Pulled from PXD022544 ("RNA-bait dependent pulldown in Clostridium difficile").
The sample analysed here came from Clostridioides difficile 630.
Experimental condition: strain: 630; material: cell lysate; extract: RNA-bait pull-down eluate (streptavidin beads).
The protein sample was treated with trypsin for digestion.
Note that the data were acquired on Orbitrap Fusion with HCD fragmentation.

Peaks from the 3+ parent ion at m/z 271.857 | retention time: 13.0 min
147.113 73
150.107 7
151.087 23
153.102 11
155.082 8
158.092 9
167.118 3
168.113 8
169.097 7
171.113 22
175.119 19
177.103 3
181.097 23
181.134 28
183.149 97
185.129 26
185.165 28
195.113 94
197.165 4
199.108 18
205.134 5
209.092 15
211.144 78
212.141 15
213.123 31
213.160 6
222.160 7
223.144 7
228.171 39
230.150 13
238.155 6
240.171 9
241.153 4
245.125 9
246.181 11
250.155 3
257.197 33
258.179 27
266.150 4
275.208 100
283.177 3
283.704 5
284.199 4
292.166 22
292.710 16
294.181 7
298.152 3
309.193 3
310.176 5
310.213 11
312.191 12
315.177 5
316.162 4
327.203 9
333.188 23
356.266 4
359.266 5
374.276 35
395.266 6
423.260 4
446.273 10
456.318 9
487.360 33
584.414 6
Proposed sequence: KTPLVKK
How sure: 0.99
Modifications: none | Formula: C38H72N10O9 | Explained intensity: 38% | Bonds covered: 5 of 6 | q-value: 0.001 | Observed mass: 812.549 Da | Order taken from the database: K1-T2
Explained peaks:
- 275.208: y2
- 147.113: y1
- 374.276: y3
- 487.360: y4
- 257.197: y2-H2O
- 213.123: b2-NH3
- 258.179: y2-NH3
- 292.710: y5 2+
- 212.141: b2-H2O
- 230.150: b2
- 312.191: TPL internal
- 310.213: PLV internal
- 327.203: b3
- 294.181: TPL-H2O internal
- 584.414: y5
- 310.176: b3-NH3
- 284.199: y5-NH3 2+
- 423.260: b4-NH3
- 356.266: y3-H2O
- 309.193: b3-H2O